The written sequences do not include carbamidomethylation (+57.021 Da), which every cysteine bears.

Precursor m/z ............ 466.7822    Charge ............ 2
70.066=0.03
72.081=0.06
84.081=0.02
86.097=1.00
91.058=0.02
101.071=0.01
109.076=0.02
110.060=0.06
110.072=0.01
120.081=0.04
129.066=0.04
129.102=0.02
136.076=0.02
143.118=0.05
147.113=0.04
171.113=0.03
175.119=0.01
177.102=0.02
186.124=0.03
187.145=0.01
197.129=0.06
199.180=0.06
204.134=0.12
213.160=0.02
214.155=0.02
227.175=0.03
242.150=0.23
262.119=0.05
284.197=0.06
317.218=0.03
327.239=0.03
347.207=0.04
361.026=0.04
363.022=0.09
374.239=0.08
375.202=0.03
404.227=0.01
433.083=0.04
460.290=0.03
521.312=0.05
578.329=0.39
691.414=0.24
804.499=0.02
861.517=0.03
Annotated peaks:
ion	m/z
imm. K-NH3	84.081
imm. L/I	86.097
a2+	101.071
imm. F	120.081
b2+	129.066
y1-H2O+	129.102
int GL-CO	143.118
y1+	147.113
int GL	171.113
y2-H2O+	186.124
int LL-CO	199.180
y2+	204.134
a3+	214.155
int LL	227.175
b3+	242.150
int GFG	262.119
int GLL	284.197
y3+	317.218
y4+	374.239
int LGFG	375.202
y5+	521.312
y6+	578.329
y7+	691.414
y8+	804.499
y9+	861.517
Top candidate: AGLLGFGLGK, firm, 99%
Modified residues: none
Precursor error: +0.8 ppm
Protein match: OCIA domain-containing protein 2 (OCIAD2, Q56VL3)
Precursor neutral mass: 931.550 Da
Order not shown by the fragments: none

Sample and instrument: In terms of species, the sample is from Homo sapiens. Sample conditions: run type: fraction series; strain: MHCC97H; material: cells; health: hepatocellular carcinoma; method: Q Exactive, data-dependent LC-MS/MS; fraction: fraction 18. MS/MS fragmentation: HCD.